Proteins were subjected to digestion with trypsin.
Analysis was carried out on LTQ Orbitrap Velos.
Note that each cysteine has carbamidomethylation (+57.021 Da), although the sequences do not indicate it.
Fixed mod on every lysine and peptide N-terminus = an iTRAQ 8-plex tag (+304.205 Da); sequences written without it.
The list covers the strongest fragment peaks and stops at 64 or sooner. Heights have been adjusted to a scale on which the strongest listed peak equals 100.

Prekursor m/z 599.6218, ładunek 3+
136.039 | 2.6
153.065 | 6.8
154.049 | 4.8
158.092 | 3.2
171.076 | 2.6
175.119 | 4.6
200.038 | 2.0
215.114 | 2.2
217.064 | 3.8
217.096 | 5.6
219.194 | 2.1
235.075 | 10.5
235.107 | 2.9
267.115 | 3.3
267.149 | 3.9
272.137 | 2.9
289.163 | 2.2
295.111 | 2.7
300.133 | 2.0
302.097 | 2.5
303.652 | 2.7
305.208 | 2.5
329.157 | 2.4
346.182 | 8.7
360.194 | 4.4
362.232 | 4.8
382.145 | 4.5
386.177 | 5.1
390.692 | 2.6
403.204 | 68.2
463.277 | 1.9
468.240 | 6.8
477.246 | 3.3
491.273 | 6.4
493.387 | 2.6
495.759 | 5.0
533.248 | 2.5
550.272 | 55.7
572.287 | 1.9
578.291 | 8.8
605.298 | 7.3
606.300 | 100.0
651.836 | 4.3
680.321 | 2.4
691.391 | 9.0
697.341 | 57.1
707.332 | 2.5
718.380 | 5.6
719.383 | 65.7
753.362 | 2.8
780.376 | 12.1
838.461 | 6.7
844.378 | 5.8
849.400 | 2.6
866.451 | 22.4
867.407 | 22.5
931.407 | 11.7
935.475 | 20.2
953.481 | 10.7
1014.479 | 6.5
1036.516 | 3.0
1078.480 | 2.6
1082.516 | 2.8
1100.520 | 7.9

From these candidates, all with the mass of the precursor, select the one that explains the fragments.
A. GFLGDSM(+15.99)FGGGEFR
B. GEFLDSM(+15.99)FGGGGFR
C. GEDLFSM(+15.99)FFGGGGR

C; GEDLFSM(+15.99)FFGGGGR. Matches among the b and y ions: 2 for A, 10 for B and 16 for C.

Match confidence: confident, 99%
Explained peaks:
y1-NH3: 158.092
y1: 175.119
y2-NH3: 215.114
int. SM(+15.99)-H2O: 217.064
int. FS-H2O: 217.096
int. SM(+15.99): 235.075
int. FS: 235.107
int. M(+15.99)F-CO: 267.115
y3-NH3: 272.137
y3: 289.163
int. M(+15.99)F: 295.111
y4-NH3: 329.157
y4: 346.182
b1: 362.232
int. FSM(+15.99): 382.145
y5-NH3: 386.177
y5: 403.204
a2: 463.277
b2: 491.273
y6-NH3: 533.248
y6: 550.272
precursor-CH4SO³⁺: 578.291
b3: 606.300
y7-NH3: 680.321
a4: 691.391
y7: 697.341
b4: 719.383
y8-CH4SO: 780.376
a5: 838.461
y8: 844.378
b5: 866.451
y9-CH4SO: 867.407
y9: 931.407
b6-H2O: 935.475
b6: 953.481
y10-CH4SO: 1014.479
b7-CH4SO: 1036.516
y10: 1078.480
b7-H2O: 1082.516
b7: 1100.520